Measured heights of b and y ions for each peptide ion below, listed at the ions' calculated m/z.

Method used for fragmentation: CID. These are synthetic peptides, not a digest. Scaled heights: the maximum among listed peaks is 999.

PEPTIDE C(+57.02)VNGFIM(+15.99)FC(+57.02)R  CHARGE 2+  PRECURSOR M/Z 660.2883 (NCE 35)
260.106	276	b2
335.150	111	y2
374.149	117	b3
431.171	61	b4
445.207	43	y6++
482.218	272	y3
530.739	183	y8++
578.239	133	b5
629.253	633	y4
691.323	113	b6
742.337	602	y5
838.359	89	b7
889.406	239	y6
946.427	524	y7
985.427	64	b8
1060.470	999	y8
1145.458	123	b9
1159.539	7	y9

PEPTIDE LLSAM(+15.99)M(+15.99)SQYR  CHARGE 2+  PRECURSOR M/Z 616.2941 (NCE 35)
175.119	8	y1
227.175	98	b2
314.207	37	b3
338.182	134	y2
385.245	12	b4
424.175	165	y6++
459.694	43	y7++
466.241	54	y3
503.210	999	y8++
532.280	45	b5
553.273	96	y4
559.752	141	y9++
679.315	27	b6
700.308	140	y5
766.347	13	b7
847.344	180	y6
894.406	62	b8
918.381	138	y7
1005.413	720	y8
1057.469	54	b9
1118.497	5	y9

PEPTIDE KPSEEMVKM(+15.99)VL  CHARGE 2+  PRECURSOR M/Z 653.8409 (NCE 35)
226.155	78	b2
231.170	21	y2
286.140	3	b5++
303.188	4	y5++
313.187	6	b3
368.708	4	y6++
378.206	88	y3
401.194	2	b7++
433.230	11	y7++
442.230	66	b4
465.242	33	b8++
497.751	70	y8++
506.301	221	y4
538.759	117	b9++
541.267	39	y9++
571.272	95	b5
588.294	999	b10++
589.793	89	y10++
605.369	84	y5
702.313	80	b6
736.410	30	y6
801.381	401	b7
865.452	30	y7
929.476	419	b8
994.495	36	y8
1076.511	21	b9
1081.527	82	y9
1175.580	3	b10
1178.580	66	y10

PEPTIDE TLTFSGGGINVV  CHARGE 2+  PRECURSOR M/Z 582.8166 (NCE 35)
215.139	93	b2
217.155	107	y2
316.187	129	b3
331.198	318	y3
444.282	133	y4
463.255	234	b4
550.287	582	b5
558.325	227	y6
607.309	56	b6
615.346	231	y7
664.330	55	b7
702.378	440	y8
721.352	84	b8
834.436	999	b9
849.446	228	y9
948.479	540	b10
950.494	74	y10
1047.547	609	b11

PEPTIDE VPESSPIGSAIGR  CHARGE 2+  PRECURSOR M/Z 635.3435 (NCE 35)
197.128	16	b2
232.140	25	y2
326.171	51	b3
337.203	2	y7++
345.224	18	y3
385.730	26	y8++
413.203	28	b4
416.262	30	y4
429.246	10	y9++
500.235	101	b5
503.294	29	y5
537.283	4	y11++
560.315	130	y6
585.809	999	y12++
597.288	7	b6
673.399	23	y7
710.372	35	b7
767.393	8	b8
770.452	639	y8
854.425	10	b9
857.484	140	y9
925.463	9	b10
944.516	237	y10
1038.547	25	b11
1073.559	128	y11
1095.568	4	b12
1170.611	12	y12

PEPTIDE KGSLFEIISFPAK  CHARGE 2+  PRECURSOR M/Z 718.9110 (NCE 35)
218.150	44	y2
273.156	25	b3
315.203	956	y3
386.240	112	b4
388.221	8	b7++
388.239	8	y7++
462.271	339	y4
488.279	57	b9++
526.295	6	y9++
533.308	127	b5
549.303	537	y5
561.813	6	b10++
610.340	28	b11++
626.353	31	y11++
645.858	90	b12++
662.351	826	b6
662.387	826	y6
775.435	853	b7
775.471	853	y7
888.519	502	b8
904.514	563	y8
975.551	327	b9
1051.582	679	y9
1122.619	999	b10
1164.666	113	y10
1219.672	28	b11
1251.698	153	y11
1290.709	250	b12
1308.720	657	y12

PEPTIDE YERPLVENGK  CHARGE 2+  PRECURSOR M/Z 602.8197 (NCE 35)
204.134	124	y2
293.113	65	b2
318.177	471	y3
330.179	40	b5++
330.190	40	y6++
444.235	64	b7++
447.220	400	y4
449.214	877	b3
456.767	561	y8++
501.256	275	b8++
521.288	489	y9++
529.767	314	b9++
546.267	588	b4
546.288	588	y5
659.351	380	b5
659.372	380	y6
756.425	801	y7
758.420	982	b6
887.462	999	b7
912.526	203	y8
1001.505	466	b8
1041.569	135	y9
1058.526	468	b9

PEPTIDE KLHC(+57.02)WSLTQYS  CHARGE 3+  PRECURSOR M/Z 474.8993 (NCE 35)
190.126	1	b3++
242.186	6	b2
269.113	72	y2
270.142	13	b4++
363.181	32	b5++
379.245	20	b3
397.172	11	y3
406.697	27	b6++
463.239	461	b7++
498.219	2	y4
513.763	83	b8++
539.276	10	b4
577.792	312	b9++
591.256	15	y9++
611.304	20	y5
659.324	999	b10++
698.336	8	y6
725.355	3	b5
812.387	1	b6
884.415	1	y7
925.471	1	b7
1026.519	2	b8
1154.578	1	b9
1181.504	1	y9

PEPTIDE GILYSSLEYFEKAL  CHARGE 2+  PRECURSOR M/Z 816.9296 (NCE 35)
284.197	41	b3
331.234	58	y3
447.260	33	b4
450.229	5	y7++
460.277	65	y4
534.292	53	b5
550.287	11	y9++
607.345	125	y5
621.324	80	b6
675.335	127	y11++
715.864	61	b12++
731.877	170	y12++
734.408	106	b7
751.382	999	b13++
770.408	145	y6
863.451	81	b8
899.451	102	y7
1012.535	85	y8
1026.514	86	b9
1099.567	161	y9
1173.583	81	b10
1186.599	180	y10
1302.625	128	b11
1349.662	87	y11
1430.720	54	b12
1462.746	14	y12
1501.757	21	b13

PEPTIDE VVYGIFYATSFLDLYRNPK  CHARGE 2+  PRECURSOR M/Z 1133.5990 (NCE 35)
358.208	35	y3
362.207	5	b3
419.229	46	b4
514.310	119	y4
532.313	36	b5
583.322	2	y9++
677.362	148	y11++
677.373	148	y5
679.381	86	b6
790.457	999	y6
794.412	52	y13++
842.445	90	b7
867.946	294	y14++
905.484	343	y7
913.482	96	b8
924.488	75	y15++
952.999	213	y16++
954.998	32	b16++
1012.020	17	b17++
1014.529	74	b9
1018.568	255	y8
1034.531	741	y17++
1060.546	41	b18++
1084.065	114	y18++
1101.562	107	b10
1165.636	300	y9
1248.630	27	b11
1252.668	409	y10
1353.716	592	y11
1361.714	54	b12
1424.753	619	y12
1476.741	51	b13
1587.817	470	y13
1589.825	34	b14
1734.885	427	y14
1752.888	13	b15
1847.969	39	y15
1904.990	30	y16
1908.990	102	b16

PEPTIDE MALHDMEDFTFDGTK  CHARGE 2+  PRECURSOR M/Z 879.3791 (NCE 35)
305.182	99	y3
408.200	9	y7++
420.209	35	y4
453.228	85	b4
472.186	8	b8++
567.277	55	y5
568.255	185	b5
595.755	2	y10++
668.325	169	y6
699.295	121	b6
721.798	916	y12++
778.340	500	y13++
806.326	39	b14++
813.859	140	y14++
815.393	999	y7
828.338	126	b7
930.420	268	y8
943.365	249	b8
1059.463	297	y9
1090.433	182	b9
1190.503	372	y10
1191.481	158	b10
1305.530	784	y11
1338.549	38	b11
1442.589	161	y12
1453.576	301	b12
1510.598	13	b13
1555.673	28	y13
1611.645	37	b14
1626.710	7	y14

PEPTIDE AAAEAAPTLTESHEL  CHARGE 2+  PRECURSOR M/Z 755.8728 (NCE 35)
214.119	2	b3
261.145	3	y2
343.161	53	b4
398.203	13	y3
414.198	75	b5
465.232	4	y8++
485.235	282	y4
513.759	13	y9++
549.277	14	y10++
582.288	11	b7
584.796	13	y11++
614.278	35	y5
649.317	41	y12++
683.336	17	b8
684.836	98	y13++
690.326	100	b14++
715.326	101	y6
720.354	24	y14++
796.420	44	b9
828.410	23	y7
897.468	35	b10
929.457	12	y8
1026.510	999	y9
1097.547	263	y10
1113.542	11	b12
1168.584	112	y11
1250.601	11	b13
1297.627	25	y12
1368.664	3	y13
1379.644	1	b14